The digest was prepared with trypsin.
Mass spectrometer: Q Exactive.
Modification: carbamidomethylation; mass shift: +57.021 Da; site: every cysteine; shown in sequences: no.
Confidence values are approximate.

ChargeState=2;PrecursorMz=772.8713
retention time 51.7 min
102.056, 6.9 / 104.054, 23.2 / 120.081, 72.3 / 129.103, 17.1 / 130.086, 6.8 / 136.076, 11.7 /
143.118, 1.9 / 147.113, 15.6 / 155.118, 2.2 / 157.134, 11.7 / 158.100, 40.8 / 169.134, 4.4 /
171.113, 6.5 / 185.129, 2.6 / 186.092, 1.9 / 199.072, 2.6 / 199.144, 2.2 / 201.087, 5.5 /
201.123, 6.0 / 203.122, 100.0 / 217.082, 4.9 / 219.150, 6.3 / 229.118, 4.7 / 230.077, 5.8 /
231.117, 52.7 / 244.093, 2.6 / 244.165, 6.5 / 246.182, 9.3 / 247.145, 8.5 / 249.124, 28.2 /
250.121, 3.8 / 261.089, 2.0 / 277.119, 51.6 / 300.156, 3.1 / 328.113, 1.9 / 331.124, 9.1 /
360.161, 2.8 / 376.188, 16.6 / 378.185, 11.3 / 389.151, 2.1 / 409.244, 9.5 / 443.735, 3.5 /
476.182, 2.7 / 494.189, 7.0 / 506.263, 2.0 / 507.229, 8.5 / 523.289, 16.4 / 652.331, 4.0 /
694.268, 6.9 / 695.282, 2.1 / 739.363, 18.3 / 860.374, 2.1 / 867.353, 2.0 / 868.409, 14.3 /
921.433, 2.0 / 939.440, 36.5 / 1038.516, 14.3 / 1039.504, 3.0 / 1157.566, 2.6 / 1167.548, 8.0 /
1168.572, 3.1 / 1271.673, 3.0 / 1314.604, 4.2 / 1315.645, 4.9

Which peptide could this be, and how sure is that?
  MVFEVAESENYVK - almost certain, 99%

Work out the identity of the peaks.
203.122  a2
120.081  immonium F
231.117  b2
277.119  FE internal
939.440  y8
249.124  FE-CO internal
104.054  immonium M
739.363  y6
129.103  y1-H2O
376.188  VFE internal
523.289  y4
147.113  y1
868.409  y7
1038.516  y9
136.076  immonium Y
378.185  b3
409.244  y3
246.182  y2
331.124  SEN internal
247.145  VF internal
507.229  b4
1167.548  y10
494.189  SENY internal
102.056  immonium E
130.086  y1-NH3
171.113  VA internal
219.150  VF-CO internal
201.123  EV-CO internal
201.087  AE internal
217.082  ES internal
229.118  EV internal
652.331  y5
300.156  EVA internal
244.093  EN internal
199.072  ES-H2O internal
921.433  y8-H2O
506.263  y4-NH3
143.118  VA-CO internal